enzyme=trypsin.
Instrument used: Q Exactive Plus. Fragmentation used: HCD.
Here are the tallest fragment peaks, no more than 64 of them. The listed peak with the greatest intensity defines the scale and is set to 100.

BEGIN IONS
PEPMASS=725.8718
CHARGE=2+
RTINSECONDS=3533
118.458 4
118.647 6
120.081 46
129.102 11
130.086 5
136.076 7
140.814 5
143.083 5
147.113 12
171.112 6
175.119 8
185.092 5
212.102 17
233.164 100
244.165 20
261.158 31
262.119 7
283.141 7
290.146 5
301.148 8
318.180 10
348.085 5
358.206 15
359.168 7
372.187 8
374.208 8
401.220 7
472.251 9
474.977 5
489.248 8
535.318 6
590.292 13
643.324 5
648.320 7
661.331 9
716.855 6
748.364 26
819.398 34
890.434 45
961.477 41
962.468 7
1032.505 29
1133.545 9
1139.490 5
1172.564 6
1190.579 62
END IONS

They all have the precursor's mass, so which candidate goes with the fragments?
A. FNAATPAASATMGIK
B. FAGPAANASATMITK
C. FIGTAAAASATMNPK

C, i.e. FIGTAAAASATMNPK.

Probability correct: 99%
Matched peaks:
| m/z | ion |
|---|---|
| 120.081 | imm(F) |
| 129.102 | y(1)-H2O |
| 130.086 | y(1)-NH3 |
| 147.113 | y(1) |
| 171.112 | int IG |
| 212.102 | int NP |
| 233.164 | a(2) |
| 244.165 | y(2) |
| 261.158 | b(2) |
| 301.148 | int GTAA |
| 318.180 | b(3) |
| 358.206 | y(3) |
| 401.220 | b(4)-H2O |
| 472.251 | b(5)-H2O |
| 489.248 | y(4) |
| 590.292 | y(5) |
| 643.324 | y(6)-H2O |
| 661.331 | y(6) |
| 716.855 | precursor-H2O 2+ |
| 748.364 | y(7) |
| 819.398 | y(8) |
| 890.434 | y(9) |
| 961.477 | y(10) |
| 1032.505 | y(11) |
| 1133.545 | y(12) |
| 1172.564 | y(13)-H2O |
| 1190.579 | y(13) |